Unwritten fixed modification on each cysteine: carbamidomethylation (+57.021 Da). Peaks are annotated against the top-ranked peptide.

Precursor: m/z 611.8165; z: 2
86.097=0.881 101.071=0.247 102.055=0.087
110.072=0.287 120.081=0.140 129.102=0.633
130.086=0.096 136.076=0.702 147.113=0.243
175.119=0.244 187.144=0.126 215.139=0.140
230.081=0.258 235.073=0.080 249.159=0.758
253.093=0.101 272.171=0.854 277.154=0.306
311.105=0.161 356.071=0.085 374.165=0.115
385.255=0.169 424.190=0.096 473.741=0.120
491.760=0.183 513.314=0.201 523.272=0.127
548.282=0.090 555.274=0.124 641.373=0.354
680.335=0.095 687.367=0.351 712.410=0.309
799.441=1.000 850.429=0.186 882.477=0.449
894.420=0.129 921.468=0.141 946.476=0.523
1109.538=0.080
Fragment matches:
y1 175.119
y2 272.171
y3 385.255
y4 513.314
y5 641.373
y6 712.410
y7 799.441
y8 946.476
y8++ 473.741
y9 1109.538
y9++ 555.274
b2 277.154
b3 424.190
y8-CH4SO 882.477
y9-CH4SO++ 523.272
a2 249.159
internal M(+15.99)S 235.073
internal YM(+15.99) 311.105
Imm-L/I 86.097
Imm-Q 101.071
Imm-Y 136.076
Best match: IYM(+15.99)SAQQIPR
ID confidence: 0.99
Molecular formula: C53H87N15O16S
Precursor mass error: +0.7 ppm
Backbone bonds with an ion: 9 of 9
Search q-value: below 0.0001
Order not fixed by the main ion series: none

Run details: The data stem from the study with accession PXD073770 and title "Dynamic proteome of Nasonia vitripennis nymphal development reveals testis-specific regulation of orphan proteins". Biological source: Nasonia vitripennis. The peptides result from digestion with trypsin. Acquired on Q Exactive HF.